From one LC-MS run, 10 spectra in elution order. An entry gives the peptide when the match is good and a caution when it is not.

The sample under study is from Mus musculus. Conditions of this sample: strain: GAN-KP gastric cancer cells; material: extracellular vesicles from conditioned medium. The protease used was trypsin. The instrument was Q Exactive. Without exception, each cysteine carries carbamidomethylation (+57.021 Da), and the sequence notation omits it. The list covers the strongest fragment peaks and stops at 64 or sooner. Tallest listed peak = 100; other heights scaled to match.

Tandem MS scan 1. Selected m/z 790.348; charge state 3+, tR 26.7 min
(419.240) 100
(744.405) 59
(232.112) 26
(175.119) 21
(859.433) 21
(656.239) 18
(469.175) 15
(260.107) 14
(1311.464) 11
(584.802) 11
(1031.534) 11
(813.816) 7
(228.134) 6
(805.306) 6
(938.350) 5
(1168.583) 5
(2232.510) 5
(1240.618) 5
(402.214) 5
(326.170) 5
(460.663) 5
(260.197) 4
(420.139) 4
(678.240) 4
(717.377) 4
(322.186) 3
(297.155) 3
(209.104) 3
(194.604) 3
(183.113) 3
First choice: CVCHGHADVCDAKDPLDPFR [high, 90%]
Fragment annotation:
  175.119 y1
  322.186 y2
  419.240 y3
  744.405 y6
  859.433 y7
  260.107 b2
  420.139 b3
  469.175 b8(2+)
  1311.464 b11
  656.239 b11(2+)
  402.214 y3-NH3
  232.112 a2
  209.104 internal-HA
  326.170 internal-DPL

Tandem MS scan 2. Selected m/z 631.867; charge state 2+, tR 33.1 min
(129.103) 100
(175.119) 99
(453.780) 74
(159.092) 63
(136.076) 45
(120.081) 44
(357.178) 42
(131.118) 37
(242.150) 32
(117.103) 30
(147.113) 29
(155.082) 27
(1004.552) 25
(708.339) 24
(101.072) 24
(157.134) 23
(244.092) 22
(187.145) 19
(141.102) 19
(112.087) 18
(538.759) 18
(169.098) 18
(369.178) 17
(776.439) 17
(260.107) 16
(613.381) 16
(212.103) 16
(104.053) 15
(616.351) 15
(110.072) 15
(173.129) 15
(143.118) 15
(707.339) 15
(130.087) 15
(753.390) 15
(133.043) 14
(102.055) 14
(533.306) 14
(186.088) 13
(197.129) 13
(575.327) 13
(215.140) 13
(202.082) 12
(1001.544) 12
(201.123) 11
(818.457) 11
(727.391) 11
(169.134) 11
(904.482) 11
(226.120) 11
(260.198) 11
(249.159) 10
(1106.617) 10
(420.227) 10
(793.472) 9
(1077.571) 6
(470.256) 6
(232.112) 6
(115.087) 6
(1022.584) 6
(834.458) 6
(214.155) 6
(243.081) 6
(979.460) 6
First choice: LQDLYSIVRR [high, 95%]
Fragment annotation:
  175.119 y1
  793.472 y6
  453.780 y7(2+)
  575.327 y9(2+)
  242.150 b2
  357.178 b3
  470.256 b4
  613.381 y5-NH3
  776.439 y6-NH3
  1004.552 y8-NH3
  214.155 a2
  101.072 imm Q
  112.087 imm R-NH3
  136.076 imm Y

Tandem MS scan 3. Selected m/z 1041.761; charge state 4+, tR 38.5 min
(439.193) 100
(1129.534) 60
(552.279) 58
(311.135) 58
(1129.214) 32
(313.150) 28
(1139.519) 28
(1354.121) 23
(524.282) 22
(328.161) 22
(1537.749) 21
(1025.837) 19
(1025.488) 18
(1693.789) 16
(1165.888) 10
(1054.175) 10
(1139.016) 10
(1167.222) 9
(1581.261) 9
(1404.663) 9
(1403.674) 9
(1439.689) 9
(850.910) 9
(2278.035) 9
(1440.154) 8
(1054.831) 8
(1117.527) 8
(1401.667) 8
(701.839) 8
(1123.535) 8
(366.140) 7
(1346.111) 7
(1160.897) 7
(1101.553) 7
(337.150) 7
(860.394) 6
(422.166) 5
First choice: (pyro)-QAQQIVQPQSPVAVSQSKPGCFDNGKHYQINQQWER [high, 90%]
Fragment annotation:
  860.394 y6
  1101.553 y8
  1401.667 y10
  850.910 y13(2+)
  1139.016 y18(2+)
  1354.121 y22(2+)
  1403.674 y23(2+)
  1054.175 y27(3+)
  1129.214 y29(3+)
  311.135 b3
  439.193 b4
  552.279 b5
  422.166 b4-NH3
  524.282 a5
  313.150 internal-PQS
  328.161 internal-AQQ

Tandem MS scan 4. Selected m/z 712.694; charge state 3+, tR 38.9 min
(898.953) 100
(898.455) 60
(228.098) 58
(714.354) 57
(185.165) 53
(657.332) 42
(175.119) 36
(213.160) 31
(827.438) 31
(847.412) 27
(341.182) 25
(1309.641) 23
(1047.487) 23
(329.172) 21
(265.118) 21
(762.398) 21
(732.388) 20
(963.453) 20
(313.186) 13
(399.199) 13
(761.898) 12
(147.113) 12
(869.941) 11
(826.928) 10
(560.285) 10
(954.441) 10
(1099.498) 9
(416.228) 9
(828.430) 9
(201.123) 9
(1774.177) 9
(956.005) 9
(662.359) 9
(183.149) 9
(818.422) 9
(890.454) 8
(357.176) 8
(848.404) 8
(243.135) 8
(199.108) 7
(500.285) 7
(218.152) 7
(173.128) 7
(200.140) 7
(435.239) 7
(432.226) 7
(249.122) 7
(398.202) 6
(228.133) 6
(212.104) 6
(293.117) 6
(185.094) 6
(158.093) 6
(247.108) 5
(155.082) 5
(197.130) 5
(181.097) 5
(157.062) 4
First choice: (ac)-ANLGSEAEREPLLGPGSPGSR [very high, 99%]
Fragment annotation:
  175.119 y1
  416.228 y4
  560.285 y6
  657.332 y7
  329.172 y7(2+)
  714.354 y8
  827.438 y9
  761.898 y15(2+)
  869.941 y17(2+)
  898.455 y18(2+)
  228.098 b2
  341.182 b3
  398.202 b4
  1099.498 b10
  1309.641 b12
  158.093 y1-NH3
  399.199 y4-NH3
  313.186 a3
  155.082 internal-GP
  185.094 internal-SP
  200.140 internal-NL-CO
  212.104 internal-GPG
  228.133 internal-NL
  762.398 y15(2+) 13C
  898.953 y18(2+) 13C

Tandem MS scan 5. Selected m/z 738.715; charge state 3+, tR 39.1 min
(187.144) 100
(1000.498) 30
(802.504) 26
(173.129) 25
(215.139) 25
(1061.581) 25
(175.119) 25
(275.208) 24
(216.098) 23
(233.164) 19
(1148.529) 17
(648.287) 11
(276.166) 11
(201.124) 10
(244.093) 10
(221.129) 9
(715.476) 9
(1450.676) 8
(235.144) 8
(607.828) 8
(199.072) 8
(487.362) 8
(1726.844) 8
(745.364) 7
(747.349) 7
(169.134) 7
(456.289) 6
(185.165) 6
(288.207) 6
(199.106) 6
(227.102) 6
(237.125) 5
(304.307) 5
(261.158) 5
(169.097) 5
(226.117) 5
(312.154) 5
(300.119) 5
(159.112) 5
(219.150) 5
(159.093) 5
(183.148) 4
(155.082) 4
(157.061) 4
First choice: TLDSDRSPFETYSVELVKK [high, 90%]
Fragment annotation:
  275.208 y2
  487.362 y4
  715.476 y6
  802.504 y7
  1000.498 y17(2+)
  215.139 b2
  1148.529 b10
  312.154 b3-H2O
  187.144 a2

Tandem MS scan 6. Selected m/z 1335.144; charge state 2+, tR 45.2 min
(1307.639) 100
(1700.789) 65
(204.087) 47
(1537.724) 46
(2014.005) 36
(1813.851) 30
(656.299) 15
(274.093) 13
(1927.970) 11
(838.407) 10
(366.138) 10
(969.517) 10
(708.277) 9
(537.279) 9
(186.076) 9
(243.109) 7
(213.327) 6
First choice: DGQQNISLLYTEPGASQTQTGASFR [high, 90%]
Fragment annotation:
  537.279 y5
  1307.639 y13
  1537.724 y15
  1700.789 y16
  1813.851 y17
  2014.005 y19
  656.299 b6
  969.517 b9
  838.407 b8-H2O
  243.109 internal-QN

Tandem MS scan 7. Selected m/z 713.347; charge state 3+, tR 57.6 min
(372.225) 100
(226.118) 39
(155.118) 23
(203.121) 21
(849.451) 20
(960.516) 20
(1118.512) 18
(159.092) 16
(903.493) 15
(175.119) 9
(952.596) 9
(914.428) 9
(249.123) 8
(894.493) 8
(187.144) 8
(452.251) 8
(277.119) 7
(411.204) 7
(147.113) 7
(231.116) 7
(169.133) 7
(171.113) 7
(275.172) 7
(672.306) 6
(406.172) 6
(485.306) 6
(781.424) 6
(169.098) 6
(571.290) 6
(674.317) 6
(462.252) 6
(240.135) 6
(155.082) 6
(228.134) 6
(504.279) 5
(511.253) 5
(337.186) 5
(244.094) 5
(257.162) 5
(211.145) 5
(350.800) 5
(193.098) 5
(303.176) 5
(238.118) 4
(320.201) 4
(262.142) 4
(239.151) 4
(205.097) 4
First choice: VMAGDEWLFEGPGTYIPQK [high, 90%]
Fragment annotation:
  147.113 y1
  275.172 y2
  372.225 y3
  485.306 y4
  903.493 y8
  452.251 y8(2+)
  960.516 y9
  231.116 b2
  257.162 y2-H2O
  203.121 a2
  155.082 internal-GP
  211.145 internal-IP
  226.118 internal-PQ
  244.094 internal-AGD
  249.123 internal-FE-CO
  277.119 internal-FE
  159.092 imm W

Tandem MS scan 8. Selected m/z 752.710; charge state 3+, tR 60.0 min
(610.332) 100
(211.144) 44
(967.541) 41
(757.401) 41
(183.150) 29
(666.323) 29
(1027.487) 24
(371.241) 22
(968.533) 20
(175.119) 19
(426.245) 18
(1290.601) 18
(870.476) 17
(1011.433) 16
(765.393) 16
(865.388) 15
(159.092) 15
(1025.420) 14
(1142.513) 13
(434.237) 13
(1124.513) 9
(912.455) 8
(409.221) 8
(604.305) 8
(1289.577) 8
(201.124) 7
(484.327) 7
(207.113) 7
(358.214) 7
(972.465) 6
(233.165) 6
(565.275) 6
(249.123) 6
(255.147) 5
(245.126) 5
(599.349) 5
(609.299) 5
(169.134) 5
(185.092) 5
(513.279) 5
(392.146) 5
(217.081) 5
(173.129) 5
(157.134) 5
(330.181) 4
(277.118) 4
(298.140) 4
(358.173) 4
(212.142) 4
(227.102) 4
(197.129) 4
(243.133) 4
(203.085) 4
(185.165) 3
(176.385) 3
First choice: ETEGWHTTSLFPLFPSPGPR [high, 90%]
Fragment annotation:
  175.119 y1
  426.245 y4
  513.279 y5
  610.332 y6
  757.401 y7
  967.541 y9
  1142.513 b10
  1289.577 b11
  255.147 y2-NH3
  409.221 y4-NH3
  1124.513 b10-H2O
  173.129 internal-SL-CO
  183.150 internal-PL-CO
  185.092 internal-PS
  201.124 internal-SL
  211.144 internal-PL
  358.214 internal-LFP
  159.092 imm W

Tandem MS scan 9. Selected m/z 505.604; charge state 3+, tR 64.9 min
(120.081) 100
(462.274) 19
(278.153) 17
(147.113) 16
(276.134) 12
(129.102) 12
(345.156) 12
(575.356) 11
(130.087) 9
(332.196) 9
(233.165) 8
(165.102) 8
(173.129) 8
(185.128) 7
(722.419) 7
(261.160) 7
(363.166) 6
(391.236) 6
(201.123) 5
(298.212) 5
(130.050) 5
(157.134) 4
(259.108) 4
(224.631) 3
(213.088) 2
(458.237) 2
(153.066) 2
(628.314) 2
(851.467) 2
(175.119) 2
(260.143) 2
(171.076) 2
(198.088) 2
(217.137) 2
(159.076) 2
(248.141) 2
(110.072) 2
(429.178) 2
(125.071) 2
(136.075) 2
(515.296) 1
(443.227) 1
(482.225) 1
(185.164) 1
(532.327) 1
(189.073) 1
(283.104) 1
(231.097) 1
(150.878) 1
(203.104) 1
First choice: FQSISTEFLALMK [very high, 99%]
Fragment annotation:
  147.113 y1
  278.153 y2
  391.236 y3
  462.274 y4
  575.356 y5
  722.419 y6
  851.467 y7
  276.134 b2
  363.166 b3
  129.102 y1-H2O
  130.087 y1-NH3
  260.143 y2-H2O
  259.108 b2-NH3
  345.156 b3-H2O
  458.237 b4-H2O
  248.141 a2
  157.134 internal-LA-CO
  173.129 internal-SI-CO
  185.128 internal-LA
  201.123 internal-SI
  203.104 internal-TE-CO
  213.088 internal-TE-H2O
  231.097 internal-TE
  233.165 internal-FL-CO
  261.160 internal-FL
  298.212 internal-LAL
  332.196 internal-FLA
  120.081 imm F

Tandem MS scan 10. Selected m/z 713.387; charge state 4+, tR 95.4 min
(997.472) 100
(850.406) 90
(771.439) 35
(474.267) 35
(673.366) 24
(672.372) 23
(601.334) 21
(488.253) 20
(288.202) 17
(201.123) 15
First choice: ALVPYAGVLAVGVGDTVASIFGSTMGEIR [low, 60%]; alternatively other [low, 40%]
Fragment annotation:
  288.202 y2
  474.267 y4
  850.406 y8
  997.472 y9
  672.372 b7
  771.439 b8
  201.123 internal-TV
  488.253 internal-PYAGV
  601.334 internal-PYAGVL